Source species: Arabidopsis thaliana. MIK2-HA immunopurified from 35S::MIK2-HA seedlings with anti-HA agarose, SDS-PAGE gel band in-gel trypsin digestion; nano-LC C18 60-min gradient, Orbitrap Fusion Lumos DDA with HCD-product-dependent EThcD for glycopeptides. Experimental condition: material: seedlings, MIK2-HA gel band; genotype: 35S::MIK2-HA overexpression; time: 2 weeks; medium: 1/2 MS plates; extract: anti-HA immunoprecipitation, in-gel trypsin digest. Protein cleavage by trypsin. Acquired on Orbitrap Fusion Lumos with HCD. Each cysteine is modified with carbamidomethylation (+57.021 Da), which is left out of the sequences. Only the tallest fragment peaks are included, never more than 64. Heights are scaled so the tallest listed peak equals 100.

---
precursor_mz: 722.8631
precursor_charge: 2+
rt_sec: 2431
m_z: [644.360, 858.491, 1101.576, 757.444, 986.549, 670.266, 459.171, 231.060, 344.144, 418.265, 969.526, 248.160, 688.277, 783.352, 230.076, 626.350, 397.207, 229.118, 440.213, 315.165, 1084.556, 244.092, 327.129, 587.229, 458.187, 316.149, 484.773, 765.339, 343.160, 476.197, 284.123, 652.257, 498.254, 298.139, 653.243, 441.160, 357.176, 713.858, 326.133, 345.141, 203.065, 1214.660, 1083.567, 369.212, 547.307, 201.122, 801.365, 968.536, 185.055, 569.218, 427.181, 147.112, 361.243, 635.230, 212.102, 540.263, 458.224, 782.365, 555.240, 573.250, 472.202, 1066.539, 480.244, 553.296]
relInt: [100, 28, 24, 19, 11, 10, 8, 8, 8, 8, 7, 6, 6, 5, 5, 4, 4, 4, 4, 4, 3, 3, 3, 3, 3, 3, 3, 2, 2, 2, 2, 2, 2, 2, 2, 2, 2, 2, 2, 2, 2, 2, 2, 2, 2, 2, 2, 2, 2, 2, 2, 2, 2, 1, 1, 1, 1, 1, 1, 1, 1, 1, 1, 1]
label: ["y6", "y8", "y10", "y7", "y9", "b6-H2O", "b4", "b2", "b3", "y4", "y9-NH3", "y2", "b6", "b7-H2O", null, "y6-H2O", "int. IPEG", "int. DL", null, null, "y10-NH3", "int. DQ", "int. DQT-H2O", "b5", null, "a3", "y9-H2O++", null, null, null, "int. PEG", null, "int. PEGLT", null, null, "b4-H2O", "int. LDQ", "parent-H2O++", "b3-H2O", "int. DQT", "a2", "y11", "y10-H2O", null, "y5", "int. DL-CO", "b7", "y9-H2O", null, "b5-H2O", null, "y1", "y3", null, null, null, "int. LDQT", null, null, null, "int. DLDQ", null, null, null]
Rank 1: N[Deamidated]DLDQTIPEGLTK
Match confidence: 99%
Not ruled out: none found
Modified residues: deamidation on N1
Precursor error: +1.6 ppm
Bonds covered: 11 of 12
Residues the ladder does not order: N1-D2